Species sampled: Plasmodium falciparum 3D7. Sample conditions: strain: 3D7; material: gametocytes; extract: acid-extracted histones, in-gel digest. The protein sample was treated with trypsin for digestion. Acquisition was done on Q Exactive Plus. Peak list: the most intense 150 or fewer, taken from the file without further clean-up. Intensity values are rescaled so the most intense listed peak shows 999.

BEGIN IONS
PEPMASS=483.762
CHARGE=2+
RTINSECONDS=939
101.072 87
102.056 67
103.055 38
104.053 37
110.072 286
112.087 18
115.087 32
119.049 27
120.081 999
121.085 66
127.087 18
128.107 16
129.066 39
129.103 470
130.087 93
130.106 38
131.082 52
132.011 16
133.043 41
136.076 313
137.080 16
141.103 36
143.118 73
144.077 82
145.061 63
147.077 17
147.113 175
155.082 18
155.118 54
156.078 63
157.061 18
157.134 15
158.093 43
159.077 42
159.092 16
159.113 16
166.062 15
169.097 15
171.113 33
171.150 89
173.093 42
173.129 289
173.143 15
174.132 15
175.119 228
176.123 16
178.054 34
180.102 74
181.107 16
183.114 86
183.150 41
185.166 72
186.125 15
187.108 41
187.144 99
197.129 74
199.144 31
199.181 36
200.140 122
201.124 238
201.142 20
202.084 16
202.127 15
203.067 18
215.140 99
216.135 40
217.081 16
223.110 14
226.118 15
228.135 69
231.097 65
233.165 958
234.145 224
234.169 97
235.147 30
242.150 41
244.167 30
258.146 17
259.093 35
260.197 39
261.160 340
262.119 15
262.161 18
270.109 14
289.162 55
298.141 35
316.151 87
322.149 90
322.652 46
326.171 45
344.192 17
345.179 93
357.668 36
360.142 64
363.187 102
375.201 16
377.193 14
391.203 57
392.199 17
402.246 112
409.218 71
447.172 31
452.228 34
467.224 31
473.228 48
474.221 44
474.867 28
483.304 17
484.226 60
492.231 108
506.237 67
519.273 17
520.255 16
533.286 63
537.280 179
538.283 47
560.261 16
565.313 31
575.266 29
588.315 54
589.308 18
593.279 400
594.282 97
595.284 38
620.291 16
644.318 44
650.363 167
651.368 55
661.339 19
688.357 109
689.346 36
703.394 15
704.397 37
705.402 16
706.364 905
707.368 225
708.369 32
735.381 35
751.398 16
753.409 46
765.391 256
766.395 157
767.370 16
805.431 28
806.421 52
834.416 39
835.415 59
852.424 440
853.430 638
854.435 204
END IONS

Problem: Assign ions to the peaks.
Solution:
147.113 → y1 +K
234.145 → y2 +S
363.187 → y3 +E
492.231 → y4 +E
593.279 → y5 +T
706.364 → y6 +L
853.430 → y7 +F
261.160 → b2 +IF
129.103 → y1-H2O
130.087 → y1-NH3
216.135 → y2-H2O
345.179 → y3-H2O
474.221 → y4-H2O
575.266 → y5-H2O
688.357 → y6-H2O
835.415 → y7-H2O
233.165 → a2
187.144 → internal LT-CO
197.129 → internal LT-H2O
215.140 → internal LT
217.081 → internal ES
231.097 → internal TE
259.093 → internal EE
360.142 → internal TEE
447.172 → internal TEES
473.228 → internal LTEE
102.056 → imm(E)
120.081 → imm(F)
121.085 → imm(F) M+1
130.106 → y1-H2O M+1
234.169 → a2 M+1
235.147 → y2 M+1
262.161 → b2 M+1
594.282 → y5 M+1
595.284 → y5 M+2
707.368 → y6 M+1
708.369 → y6 M+2
854.435 → y7 M+1

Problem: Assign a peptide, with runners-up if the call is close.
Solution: IFLTEESK (99%)

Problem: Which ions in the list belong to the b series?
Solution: b2.

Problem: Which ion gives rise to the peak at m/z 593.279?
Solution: What appears at m/z 593.279 is y5, namely the last 5 residues (TEESK), charge 1+.

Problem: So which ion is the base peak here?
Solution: m/z 120.081: imm(F), the immonium ion of phenylalanine.